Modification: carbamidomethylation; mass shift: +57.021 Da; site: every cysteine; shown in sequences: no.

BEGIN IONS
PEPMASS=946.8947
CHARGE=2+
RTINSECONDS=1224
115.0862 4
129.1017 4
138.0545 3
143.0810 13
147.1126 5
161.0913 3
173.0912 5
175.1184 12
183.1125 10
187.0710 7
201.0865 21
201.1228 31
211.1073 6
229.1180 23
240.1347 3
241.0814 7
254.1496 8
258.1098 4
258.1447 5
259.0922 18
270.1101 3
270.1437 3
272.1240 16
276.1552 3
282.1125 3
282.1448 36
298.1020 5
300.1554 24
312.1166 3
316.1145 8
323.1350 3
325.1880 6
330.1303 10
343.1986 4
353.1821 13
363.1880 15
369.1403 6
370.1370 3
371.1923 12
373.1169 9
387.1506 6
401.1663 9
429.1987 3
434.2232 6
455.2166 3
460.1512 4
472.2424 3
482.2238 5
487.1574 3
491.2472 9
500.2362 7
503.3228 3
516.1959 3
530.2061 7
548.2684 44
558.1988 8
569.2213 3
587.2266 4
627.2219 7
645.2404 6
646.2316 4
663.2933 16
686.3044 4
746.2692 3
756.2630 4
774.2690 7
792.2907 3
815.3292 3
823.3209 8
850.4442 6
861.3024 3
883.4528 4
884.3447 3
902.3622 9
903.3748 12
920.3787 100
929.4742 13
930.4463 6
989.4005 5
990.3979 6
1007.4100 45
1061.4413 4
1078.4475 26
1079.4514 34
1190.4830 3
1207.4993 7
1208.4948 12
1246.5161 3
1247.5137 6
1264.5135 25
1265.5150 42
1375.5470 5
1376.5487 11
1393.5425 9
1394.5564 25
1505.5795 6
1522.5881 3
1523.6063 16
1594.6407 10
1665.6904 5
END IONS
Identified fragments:
- int(AA-CO), 115.0862
- y1-H2O, 129.1017
- int(AA), 143.0810
- y1, 147.1126
- int(AE-CO), 173.0912
- int(EG), 187.0710
- int(AE), 201.0865
- a2, 201.1228
- b2-H2O, 211.1073
- b2, 229.1180
- int(EE-H2O), 241.0814
- int(GEA), 258.1098
- y2-H2O, 258.1447
- int(EE), 259.0922
- int(AAE), 272.1240
- y2, 276.1552
- b3-H2O, 282.1448
- int(EEG-H2O), 298.1020
- b3, 300.1554
- int(AEE-H2O), 312.1166
- int(EEG), 316.1145
- int(AEE), 330.1303
- a4, 343.1986
- b4-H2O, 353.1821
- y3, 363.1880
- b4, 371.1923
- int(PCD), 373.1169
- int(AEEG), 387.1506
- int(AAEE), 401.1663
- y4, 434.2232
- int(SPCD), 460.1512
- a5, 472.2424
- b5-H2O, 482.2238
- int(PCDGG), 487.1574
- y5, 491.2472
- b5, 500.2362
- y6, 548.2684
- int(PCDGGA), 558.1988
- y7, 663.2933
- b7, 686.3044
- y8, 823.3209
- y9-H2O, 902.3622
- y9, 920.3787
- y10-H2O, 989.4005
- y10, 1007.4100
- y11, 1078.4475
- y11 M+1, 1079.4514
- y12, 1207.4993
- y13, 1264.5135
- y14-H2O, 1375.5470
- y14, 1393.5425
- y15-NH3, 1505.5795
- y15, 1522.5881
Sequence: EVAAEEGEASPCDGGASEK 99%
Molecular formula: C74H117N21O35S
Theoretical neutral mass: 1891.7742 Da
Mass error: +0.4 ppm
Explained intensity: 69%
Bonds covered: 17 of 18
Order not shown by the fragments: E1-V2

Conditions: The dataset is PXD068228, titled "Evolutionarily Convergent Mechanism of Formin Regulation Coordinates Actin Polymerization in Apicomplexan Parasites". Organism(s): Toxoplasma gondii ME49. The sample: strain: ME49; extract: in-gel tryptic digest. Cleaved with trypsin. The peptides were measured on Orbitrap Eclipse.